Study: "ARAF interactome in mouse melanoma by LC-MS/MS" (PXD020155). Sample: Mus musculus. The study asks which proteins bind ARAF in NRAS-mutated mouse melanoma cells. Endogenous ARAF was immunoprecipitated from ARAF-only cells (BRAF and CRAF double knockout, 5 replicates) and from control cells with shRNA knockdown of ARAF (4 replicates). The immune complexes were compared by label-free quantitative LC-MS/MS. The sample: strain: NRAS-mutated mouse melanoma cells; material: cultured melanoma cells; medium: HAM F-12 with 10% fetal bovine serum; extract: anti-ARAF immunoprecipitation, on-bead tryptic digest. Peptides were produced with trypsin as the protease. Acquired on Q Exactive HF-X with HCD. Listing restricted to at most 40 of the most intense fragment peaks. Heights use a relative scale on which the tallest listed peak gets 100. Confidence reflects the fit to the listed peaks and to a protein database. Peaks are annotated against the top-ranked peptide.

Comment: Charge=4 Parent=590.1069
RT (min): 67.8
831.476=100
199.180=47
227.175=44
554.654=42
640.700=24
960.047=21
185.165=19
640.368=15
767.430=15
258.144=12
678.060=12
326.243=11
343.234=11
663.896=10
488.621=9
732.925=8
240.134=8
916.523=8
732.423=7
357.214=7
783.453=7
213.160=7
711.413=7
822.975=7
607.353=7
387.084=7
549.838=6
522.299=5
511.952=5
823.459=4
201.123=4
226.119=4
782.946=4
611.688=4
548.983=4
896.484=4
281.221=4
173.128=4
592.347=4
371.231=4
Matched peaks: {"y10(2+)": 549.838, "y11(2+) +D": 607.353, "y12(2+) +L": 663.896, "y13(2+) +H": 732.423, "y13(3+)": 488.621, "y14(2+) +T": 782.946, "y14(3+)": 522.299, "y15(2+) +P": 831.476, "y15(3+)": 554.654, "y16(3+) +I": 592.347, "y17(2+) +G": 916.523, "y18(2+) +S": 960.047, "y18(3+)": 640.368, "y19(3+) +I": 678.060, "b2 +LL": 227.175, "b3 +V": 326.243, "a2": 199.180, "int(IS-CO)": 173.128, "int(LV-CO)": 185.165, "int(IS)": 201.123, "int(LV)": 213.160, "int(ISG-H2O)": 240.134, "int(ISG)": 258.144, "int(VISG)": 357.214, "int(ISGI)": 371.231, "y18(3+)+i": 640.700, "y13(2+)+i": 732.925, "y14(2+)+i": 783.453}
Rank 1: LLVISGIPTHLDEAVVRGAIRK - 0.99
Chemical formula: C106H185N31O29
Taxon: Mus musculus
Observed mass: 2356.398 Da
Stretches of unproven order: E13-K22